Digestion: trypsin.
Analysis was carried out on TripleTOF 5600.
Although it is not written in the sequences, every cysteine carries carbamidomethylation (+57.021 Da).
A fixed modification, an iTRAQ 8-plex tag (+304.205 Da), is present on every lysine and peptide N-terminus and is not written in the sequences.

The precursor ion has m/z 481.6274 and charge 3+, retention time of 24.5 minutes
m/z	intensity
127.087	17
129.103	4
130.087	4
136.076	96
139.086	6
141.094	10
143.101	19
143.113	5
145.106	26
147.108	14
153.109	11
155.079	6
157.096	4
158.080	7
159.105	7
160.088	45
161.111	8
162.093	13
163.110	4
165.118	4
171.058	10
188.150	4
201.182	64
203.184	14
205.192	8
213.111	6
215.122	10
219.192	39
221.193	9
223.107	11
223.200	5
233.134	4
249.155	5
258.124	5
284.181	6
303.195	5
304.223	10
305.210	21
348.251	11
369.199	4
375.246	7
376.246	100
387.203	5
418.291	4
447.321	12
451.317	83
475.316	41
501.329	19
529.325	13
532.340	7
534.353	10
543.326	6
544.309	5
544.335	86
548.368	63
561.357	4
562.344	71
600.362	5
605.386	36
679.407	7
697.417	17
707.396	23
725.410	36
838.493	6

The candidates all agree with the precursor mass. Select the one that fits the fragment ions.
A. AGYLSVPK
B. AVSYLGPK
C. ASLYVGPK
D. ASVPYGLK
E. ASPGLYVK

Answer B: AVSYLGPK.

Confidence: 99%
Identified fragments:
mz,ion
376.25,b1
136.08,immonium Y
544.34,b3-H2O
451.32,y1
562.34,b3
548.37,y2
475.32,b2
605.39,y3
725.41,b4
707.40,b4-H2O
305.21,tag ion
697.42,a4
127.09,GP-CO internal
447.32,a2
348.25,a1
534.35,a3
155.08,GP internal
838.49,b5
303.20,y3^2